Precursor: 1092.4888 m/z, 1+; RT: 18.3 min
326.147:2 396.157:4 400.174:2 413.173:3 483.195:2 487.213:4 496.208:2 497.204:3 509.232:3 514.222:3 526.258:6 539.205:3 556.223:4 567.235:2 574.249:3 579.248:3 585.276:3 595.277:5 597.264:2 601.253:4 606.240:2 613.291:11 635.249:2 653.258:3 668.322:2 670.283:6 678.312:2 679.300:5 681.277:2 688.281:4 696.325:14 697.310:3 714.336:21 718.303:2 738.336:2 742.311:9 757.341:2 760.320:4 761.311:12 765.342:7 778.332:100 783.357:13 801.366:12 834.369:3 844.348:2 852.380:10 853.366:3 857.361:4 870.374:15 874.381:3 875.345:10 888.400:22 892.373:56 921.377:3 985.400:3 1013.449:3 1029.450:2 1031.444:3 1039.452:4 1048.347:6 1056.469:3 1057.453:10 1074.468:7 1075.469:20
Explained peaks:
567.235	y(5)
681.277	y(6)
778.332	y(7)
892.373	y(8)
526.258	b(5)
613.291	b(6)
714.336	b(7)
801.366	b(8)
888.400	b(9)
760.320	y(7)-H2O
761.311	y(7)-NH3
875.345	y(8)-NH3
509.232	b(5)-NH3
595.277	b(6)-H2O
696.325	b(7)-H2O
697.310	b(7)-NH3
783.357	b(8)-H2O
1074.468	p-H2O
1075.469	p-NH3
326.147	int(NPN)
400.174	int(PNST)
413.173	int(NPNS)
487.213	int(PNSTS)
574.249	int(PNSTSS)
Interpretation: TVNPNSTSSW (near certain)
Formula: C46H69N13O18
Bond coverage: 8 of 9
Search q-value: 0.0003
Protein: Mitogen-activated protein kinase kinase kinase kinase 3 (MAP4K3, Q8IVH8)
Residues the ladder does not order: T1-V2

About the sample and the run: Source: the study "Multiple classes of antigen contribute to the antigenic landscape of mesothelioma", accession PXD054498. Source species: Homo sapiens. Recorded for this sample: material: pleural effusion cells; clinical group: epithelioid malignant pleural mesothelioma; extract: HLA class I peptides (W6/32 immunoprecipitation). The samples were not digested with a protease. The spectra were recorded on Bruker Daltonics timsTOF series.